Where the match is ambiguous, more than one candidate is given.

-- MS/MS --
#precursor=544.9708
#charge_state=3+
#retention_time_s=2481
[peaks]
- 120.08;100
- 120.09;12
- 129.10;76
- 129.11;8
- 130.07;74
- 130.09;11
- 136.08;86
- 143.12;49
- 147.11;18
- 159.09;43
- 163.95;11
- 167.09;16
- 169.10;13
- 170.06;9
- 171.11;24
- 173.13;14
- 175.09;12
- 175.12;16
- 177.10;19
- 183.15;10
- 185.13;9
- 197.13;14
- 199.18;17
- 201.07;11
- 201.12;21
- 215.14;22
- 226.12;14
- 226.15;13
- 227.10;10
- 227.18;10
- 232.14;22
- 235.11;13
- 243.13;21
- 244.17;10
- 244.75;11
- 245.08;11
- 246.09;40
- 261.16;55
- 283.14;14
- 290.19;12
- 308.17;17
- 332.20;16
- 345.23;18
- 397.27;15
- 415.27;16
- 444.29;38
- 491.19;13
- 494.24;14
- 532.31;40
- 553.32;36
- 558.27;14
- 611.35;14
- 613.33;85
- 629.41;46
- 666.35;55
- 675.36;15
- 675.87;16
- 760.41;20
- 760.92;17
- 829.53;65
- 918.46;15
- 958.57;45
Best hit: LGLEDFESLK(cam)VIGR
Confidence in the match: highly likely
Mods: carbamidomethylation on K10 | Formula: C73H121N19O23 | Share of listed intensity explained: 36% | Protein: Serine/threonine-protein kinase 38 (STK38, Q15208) | Order not fixed by the main ion series: E4-D5, S8-L9
Fragment annotation:
120.08,imm. F
143.12,a2
171.11,b2
175.12,y1
232.14,y2
345.23,y3
415.27,y7^2
444.29,y4
553.32,y9^2
629.41,y5
666.35,y11-H2O^2
675.36,y11^2
675.87,y11^2 13C
760.41,y13^2
829.53,y7
958.57,y8

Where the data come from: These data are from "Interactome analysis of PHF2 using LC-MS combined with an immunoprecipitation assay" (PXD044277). The biological source of the sample is Homo sapiens. Recorded for this sample: strain: HepG2; material: cells; genotype: overexpression of Flag/SBP-tagged PHF2; extract: anti-Flag affinity pull-down; treatment: bait: Flag/SBP-PHF2. Digestion of the proteins employed trypsin. The measurements used Q Exactive as the mass spectrometer and HCD for fragmentation.